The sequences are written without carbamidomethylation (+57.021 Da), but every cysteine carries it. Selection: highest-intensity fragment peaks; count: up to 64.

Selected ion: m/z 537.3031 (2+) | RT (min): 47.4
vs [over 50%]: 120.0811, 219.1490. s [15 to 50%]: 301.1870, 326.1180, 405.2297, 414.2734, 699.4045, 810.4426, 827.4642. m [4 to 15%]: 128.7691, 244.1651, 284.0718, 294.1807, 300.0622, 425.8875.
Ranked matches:
#1 FVQGLDIGPK (99%)
Elemental formula: C50H80N12O14; Calculated mass: 1072.5917 Da; Error: -0.0 ppm; Share of listed intensity explained: 85%; Cleavages seen: 5 of 9; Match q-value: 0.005
Assignments: [(120.0811, "imm F"), (219.1490, "a2"), (810.4426, "y8-NH3"), (301.1870, "y3"), (414.2734, "y4"), (699.4045, "y7"), (827.4642, "y8"), (405.2297, "y8-H2O^2"), (244.1651, "y2")]

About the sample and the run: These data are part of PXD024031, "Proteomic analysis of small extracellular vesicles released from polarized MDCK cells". Origin (species): Canis lupus familiaris. Sample conditions: strain: MDCK; material: small extracellular vesicles (100,000 g pellet) from conditioned medium; medium: culture medium without fetal bovine serum. Protease: trypsin. Which instrument? Q Exactive.